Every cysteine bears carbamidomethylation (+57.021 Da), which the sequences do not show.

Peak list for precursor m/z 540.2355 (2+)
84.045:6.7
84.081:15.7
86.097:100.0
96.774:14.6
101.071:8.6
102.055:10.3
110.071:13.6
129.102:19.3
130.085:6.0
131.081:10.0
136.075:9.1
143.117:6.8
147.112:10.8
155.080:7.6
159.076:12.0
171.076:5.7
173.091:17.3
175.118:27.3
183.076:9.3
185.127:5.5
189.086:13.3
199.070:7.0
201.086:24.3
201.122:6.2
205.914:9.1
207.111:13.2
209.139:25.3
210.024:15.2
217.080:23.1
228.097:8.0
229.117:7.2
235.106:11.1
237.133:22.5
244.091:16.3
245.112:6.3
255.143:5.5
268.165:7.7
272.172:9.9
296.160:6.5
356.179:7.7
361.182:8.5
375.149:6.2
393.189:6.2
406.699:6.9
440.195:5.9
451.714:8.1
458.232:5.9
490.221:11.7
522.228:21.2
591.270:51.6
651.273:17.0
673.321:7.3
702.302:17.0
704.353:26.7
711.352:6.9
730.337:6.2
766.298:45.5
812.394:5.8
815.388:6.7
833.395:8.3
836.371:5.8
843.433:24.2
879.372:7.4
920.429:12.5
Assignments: 84.045: immonium E-H2O | 86.097: immonium L/I | 102.055: a1 | 173.091: a2 | 175.118: y1 | 183.076: b2-H2O | 201.086: b2 | 296.160: b3-H2O | 393.189: y3 | 440.195: y7(2+) | 458.232: y4-CH4SO | 522.228: y4 | 651.273: y5 | 702.302: y6-CH4SO | 766.298: y6 | 815.388: y7-CH4SO
Best hit: EAIDEEM(+15.99)AR [99%]
Molecular formula: C42H70N12O19S
Calculated monoisotopic mass: 1078.4601 Da
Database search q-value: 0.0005
Observed mass: 1078.456 Da

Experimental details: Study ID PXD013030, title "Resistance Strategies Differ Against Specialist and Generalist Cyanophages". Enzyme used for proteolysis: trypsin. Recorded with HCD fragmentation (instrument: Q Exactive).